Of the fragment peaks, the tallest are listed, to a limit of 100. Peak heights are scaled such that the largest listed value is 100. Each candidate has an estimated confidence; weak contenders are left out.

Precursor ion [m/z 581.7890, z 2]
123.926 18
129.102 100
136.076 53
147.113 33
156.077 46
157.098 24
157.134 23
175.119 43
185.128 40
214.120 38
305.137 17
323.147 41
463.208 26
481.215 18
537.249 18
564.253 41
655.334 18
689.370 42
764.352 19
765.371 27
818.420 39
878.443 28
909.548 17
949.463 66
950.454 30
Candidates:
#1 VNMETYIHR (99%)
Formula: C50H79N15O15S
Precursor error: +2.9 ppm
Bonds covered: 4 of 8
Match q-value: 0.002
Precursor neutral mass: 1161.563 Da
Order taken from the database: V1-N2, T5-H8
Fragment ions:
175.119  y1+
689.370  y5+
818.420  y6+
949.463  y7+
214.120  b2+
136.076  Y immonium

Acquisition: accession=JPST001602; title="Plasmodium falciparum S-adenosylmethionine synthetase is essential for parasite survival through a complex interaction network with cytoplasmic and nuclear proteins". Proteins were cut into peptides with trypsin. Fragmentation used: HCD.